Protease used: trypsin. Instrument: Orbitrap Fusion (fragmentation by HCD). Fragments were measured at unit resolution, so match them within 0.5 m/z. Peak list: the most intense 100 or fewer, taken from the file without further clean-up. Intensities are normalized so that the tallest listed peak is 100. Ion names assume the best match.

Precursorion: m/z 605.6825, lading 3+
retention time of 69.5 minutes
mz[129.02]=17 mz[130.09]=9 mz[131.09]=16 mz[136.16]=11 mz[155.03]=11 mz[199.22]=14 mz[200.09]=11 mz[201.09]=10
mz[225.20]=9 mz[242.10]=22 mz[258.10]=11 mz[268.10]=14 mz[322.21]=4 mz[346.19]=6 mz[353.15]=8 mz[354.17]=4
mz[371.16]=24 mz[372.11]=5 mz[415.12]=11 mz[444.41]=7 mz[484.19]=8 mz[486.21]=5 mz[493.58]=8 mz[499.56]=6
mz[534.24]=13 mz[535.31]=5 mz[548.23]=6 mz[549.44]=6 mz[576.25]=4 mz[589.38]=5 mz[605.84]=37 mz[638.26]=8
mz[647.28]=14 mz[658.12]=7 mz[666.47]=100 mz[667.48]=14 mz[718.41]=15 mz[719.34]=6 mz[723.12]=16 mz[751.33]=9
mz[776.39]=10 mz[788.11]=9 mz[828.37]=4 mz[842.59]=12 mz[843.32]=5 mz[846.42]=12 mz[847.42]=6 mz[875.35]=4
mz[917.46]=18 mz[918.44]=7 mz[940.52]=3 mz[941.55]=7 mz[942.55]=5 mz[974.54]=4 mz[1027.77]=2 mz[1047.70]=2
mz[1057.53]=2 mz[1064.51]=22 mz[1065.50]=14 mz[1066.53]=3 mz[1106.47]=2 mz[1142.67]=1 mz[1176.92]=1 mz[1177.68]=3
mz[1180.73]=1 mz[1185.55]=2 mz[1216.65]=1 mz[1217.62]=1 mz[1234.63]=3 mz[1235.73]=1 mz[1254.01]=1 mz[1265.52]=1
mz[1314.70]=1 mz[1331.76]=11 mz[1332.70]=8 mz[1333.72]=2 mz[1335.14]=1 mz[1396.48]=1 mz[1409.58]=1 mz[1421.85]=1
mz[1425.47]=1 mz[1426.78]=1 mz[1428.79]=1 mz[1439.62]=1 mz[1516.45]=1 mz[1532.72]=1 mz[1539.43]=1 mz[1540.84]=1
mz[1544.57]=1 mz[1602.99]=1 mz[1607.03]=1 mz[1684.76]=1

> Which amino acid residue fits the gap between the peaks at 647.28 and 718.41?
The spacing comes out at 71.13. That corresponds to alanine (A), residue mass 71.04.

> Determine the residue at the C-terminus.
Lysine, K.

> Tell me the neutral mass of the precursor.
(m/z − 1.00728) × 3 = 1814.026 Da.

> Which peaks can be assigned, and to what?
346.19 y3 +AKK, 534.24 y5 +ST, 268.10 y5(2+), 647.28 y6 +L, 718.41 y7 +A, 846.42 y8 +Q, 917.46 y9 +A, 1064.51 y10 +F, 1177.68 y11 +I, 589.38 y11(2+), 1234.63 y12 +G, 1331.76 y13 +P, 666.47 y13(2+), 723.12 y14(2+) +L, 242.10 b2 +IQ, 371.16 b3 +E, 484.19 b4 +L, 638.26 b6 +PG, 751.33 b7 +I, 1540.84 b15, 129.02 y1-18, 258.10 y2-17, 828.37 y8-18, 842.59 y16-18(2+), 353.15 b3-18, 372.11 b3 isotope, 535.31 y5 isotope, 719.34 y7 isotope, 847.42 y8 isotope, 918.44 y9 isotope, 1065.50 y10 isotope, 1235.73 y12 isotope, 1332.70 y13 isotope

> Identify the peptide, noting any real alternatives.
IQELPGIFAQALSTAKK (99%)

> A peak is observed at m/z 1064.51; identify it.
The annotation at m/z 1064.51 is y10, which stands for the last 10 residues (FAQALSTAKK), charge 1+.

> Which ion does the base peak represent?
mz=666.47; ion=y13(2+); description=the last 13 residues (PGIFAQALSTAKK), charge 2+

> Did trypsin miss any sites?
The count is 1, after K16.

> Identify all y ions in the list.
y3, y5, y6, y7, y8, y9, y10, y11, y12, y13 and y14.